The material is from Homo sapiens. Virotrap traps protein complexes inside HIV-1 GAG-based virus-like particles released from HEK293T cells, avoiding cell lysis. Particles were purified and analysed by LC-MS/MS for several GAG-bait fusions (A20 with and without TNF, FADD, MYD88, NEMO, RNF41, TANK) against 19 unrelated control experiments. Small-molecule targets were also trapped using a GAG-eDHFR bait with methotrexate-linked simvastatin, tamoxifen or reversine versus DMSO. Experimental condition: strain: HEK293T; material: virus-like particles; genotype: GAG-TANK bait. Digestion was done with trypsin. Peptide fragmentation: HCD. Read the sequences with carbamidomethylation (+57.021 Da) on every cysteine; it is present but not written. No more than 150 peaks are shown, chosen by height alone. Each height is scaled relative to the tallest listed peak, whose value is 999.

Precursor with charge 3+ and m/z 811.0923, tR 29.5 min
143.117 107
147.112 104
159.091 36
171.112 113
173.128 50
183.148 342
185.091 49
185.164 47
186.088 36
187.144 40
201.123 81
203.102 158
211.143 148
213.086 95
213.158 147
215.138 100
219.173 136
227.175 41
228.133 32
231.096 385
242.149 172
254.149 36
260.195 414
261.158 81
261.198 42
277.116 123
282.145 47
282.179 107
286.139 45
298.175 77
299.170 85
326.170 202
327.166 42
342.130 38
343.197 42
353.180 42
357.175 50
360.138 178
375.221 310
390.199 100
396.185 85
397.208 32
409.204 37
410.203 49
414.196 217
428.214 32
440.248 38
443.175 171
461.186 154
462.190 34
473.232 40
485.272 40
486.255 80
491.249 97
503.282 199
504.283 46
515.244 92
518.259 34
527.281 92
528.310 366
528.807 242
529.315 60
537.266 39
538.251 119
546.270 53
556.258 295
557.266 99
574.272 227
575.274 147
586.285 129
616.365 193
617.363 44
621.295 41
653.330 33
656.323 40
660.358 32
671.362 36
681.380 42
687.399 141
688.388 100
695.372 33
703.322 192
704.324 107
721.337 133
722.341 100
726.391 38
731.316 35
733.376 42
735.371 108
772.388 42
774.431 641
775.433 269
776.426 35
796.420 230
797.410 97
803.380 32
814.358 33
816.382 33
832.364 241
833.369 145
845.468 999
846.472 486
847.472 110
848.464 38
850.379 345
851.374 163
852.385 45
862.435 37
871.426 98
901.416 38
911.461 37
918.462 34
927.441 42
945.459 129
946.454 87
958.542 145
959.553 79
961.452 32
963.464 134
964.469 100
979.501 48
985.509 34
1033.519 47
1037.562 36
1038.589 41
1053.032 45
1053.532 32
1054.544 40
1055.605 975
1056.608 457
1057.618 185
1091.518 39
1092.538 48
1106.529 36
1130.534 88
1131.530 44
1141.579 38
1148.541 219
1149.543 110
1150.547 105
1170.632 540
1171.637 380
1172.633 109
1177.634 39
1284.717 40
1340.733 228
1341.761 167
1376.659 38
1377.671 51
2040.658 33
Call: TEETLFEIQGIDPIASAIQN[+0.9840]LK
Confidence: high, 99%
Formula: C108H175N25O38; Intensity explained: 79%; Protein: TRAF family member-associated NF-kappa-B activator (TANK, Q92844)
Fragment annotation: int GI-CO (143.12); y1 (147.11); int GI (171.11); int PI-CO (183.15); int QG (186.09); int TL-CO (187.14); a2 (203.10); int PI (211.14); b2-H2O (213.09); int TL (215.14); b2 (231.10); int IQ (242.15); y2 (260.20); int LF (261.16); y2 iso1 (261.20); int FE (277.12); int PIA (282.18); int GID (286.14); int IQG (299.17); int IDP (326.17); b3-H2O (342.13); int IASA (343.20); int IQN[+0.9840] (357.18); b3 (360.14); y3 (375.22); int LFE (390.20); int DPIA (397.21); int QGID (414.20); int EIQG (428.21); int PIASA (440.25); b4-H2O (443.18); b4 (461.19); b4 iso1 (462.19); y4-H2O (485.27); y4-NH3 (486.26); int ETLF (491.25); y4 (503.28); y4 iso1 (504.28); int FEIQ (518.26); y10^2 (528.31); y10^2 iso1 (528.81); a5 (546.27); b5-H2O (556.26); b5-H2O iso1 (557.27); b5 (574.27); b5 iso1 (575.27); y5 (616.37); y5 iso1 (617.36); y6 (687.40); b6-H2O (703.32); b6-H2O iso1 (704.32); b6 (721.34); b6 iso1 (722.34); y14-NH3^2 (726.39); y7 (774.43); y7 iso1 (775.43); b7-H2O (832.36); b7-H2O iso1 (833.37); y8 (845.47); y8 iso1 (846.47); y8 iso2 (847.47); b7 (850.38); b7 iso1 (851.37); b7 iso2 (852.39); b8-H2O (945.46); b8-H2O iso1 (946.45); b8 (963.46); b8 iso1 (964.47); y10 (1055.61); y10 iso1 (1056.61); y10 iso2 (1057.62); b9 (1091.52); b10-H2O (1130.53); b10-H2O iso1 (1131.53); b10 (1148.54); b10 iso1 (1149.54); b10 iso2 (1150.55); y11 (1170.63); y11 iso1 (1171.64); y11 iso2 (1172.63); y13 (1340.73); b12 (1376.66); b12 iso1 (1377.67)